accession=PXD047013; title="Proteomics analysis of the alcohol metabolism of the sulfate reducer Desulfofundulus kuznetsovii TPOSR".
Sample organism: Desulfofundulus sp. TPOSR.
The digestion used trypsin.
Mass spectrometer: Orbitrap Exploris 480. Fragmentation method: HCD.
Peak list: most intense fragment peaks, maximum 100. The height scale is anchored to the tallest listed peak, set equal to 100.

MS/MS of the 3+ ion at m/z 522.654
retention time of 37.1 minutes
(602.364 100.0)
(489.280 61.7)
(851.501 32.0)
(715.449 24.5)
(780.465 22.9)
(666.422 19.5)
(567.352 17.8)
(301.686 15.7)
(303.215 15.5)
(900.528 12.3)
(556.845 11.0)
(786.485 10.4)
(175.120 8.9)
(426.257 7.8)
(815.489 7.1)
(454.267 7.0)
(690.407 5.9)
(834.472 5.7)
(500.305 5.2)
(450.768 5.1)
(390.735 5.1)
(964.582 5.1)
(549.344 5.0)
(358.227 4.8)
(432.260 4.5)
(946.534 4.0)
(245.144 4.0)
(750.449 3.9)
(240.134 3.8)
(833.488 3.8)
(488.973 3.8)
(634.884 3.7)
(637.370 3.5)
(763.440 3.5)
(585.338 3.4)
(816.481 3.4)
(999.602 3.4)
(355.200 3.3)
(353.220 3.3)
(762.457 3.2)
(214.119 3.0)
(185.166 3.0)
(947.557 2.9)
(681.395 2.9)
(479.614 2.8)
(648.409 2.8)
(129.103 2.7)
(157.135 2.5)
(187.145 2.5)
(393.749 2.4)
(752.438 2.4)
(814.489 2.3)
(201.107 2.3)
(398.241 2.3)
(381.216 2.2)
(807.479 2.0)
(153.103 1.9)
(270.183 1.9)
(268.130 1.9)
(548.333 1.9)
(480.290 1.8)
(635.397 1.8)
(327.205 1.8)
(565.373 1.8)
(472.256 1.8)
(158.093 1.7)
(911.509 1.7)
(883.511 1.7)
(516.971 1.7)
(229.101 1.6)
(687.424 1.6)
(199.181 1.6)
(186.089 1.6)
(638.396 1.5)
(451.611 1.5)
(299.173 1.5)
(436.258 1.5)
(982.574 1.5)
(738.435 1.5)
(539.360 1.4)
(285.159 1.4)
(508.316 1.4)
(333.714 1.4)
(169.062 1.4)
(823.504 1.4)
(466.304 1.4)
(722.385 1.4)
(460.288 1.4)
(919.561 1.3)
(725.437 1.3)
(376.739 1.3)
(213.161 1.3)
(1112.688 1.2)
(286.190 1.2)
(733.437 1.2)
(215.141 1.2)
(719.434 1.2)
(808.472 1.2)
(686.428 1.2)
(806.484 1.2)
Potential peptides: {"TLT[-18.0106]GVLVNAIIGEKR": "likely", "T[-18.0106]LTGVLVNAIIGEKR": "long shot"}
Positional isomers that this scan does not fully resolve.
Protein: sulfate adenylyltransferase (SAMN02745219_03055, A0A1M6L4S9) | Location: 222-236 | Neutral mass: 1564.940 Da
Peak identities (top candidate): y1 = 175.120, y2 = 303.215, y3 = 432.260, y4 = 489.280, y4^2 = 245.144, y5 = 602.364, y5^2 = 301.686, y6 = 715.449, y6^2 = 358.227, y7 = 786.485, y7^2 = 393.749, y8 = 900.528, y8^2 = 450.768, y9 = 999.602, y9^2 = 500.305, y10 = 1112.688, y10^2 = 556.845, y12^2 = 634.884, y14^3 = 488.973, b2 = 215.141, b4 = 355.200, b5 = 454.267, b6 = 567.352, b7 = 666.422, b8 = 780.465, b9 = 851.501, b10 = 964.582, y1-NH3 = 158.093, y2-NH3 = 286.190, y4-NH3 = 472.256, y5-NH3 = 585.338, y8-NH3 = 883.511, y9-NH3 = 982.574, y10-NH3^2 = 548.333, b5-H2O = 436.258, b6-H2O = 549.344, b7-H2O = 648.409, b8-H2O = 762.457, b8-NH3 = 763.440, b9-H2O = 833.488, b9-NH3 = 834.472, b10-NH3 = 947.557, a2 = 187.145, a3 = 270.183, a4 = 327.205, a6 = 539.360, a9 = 823.504, internal VL-CO = 185.166, internal NA = 186.089, internal VL = 213.161, internal VN = 214.119, internal T[-18.0106]GV = 240.134, internal VNA = 285.159, internal NAI = 299.173, internal LT[-18.0106]GV = 353.220, internal LVNA = 398.241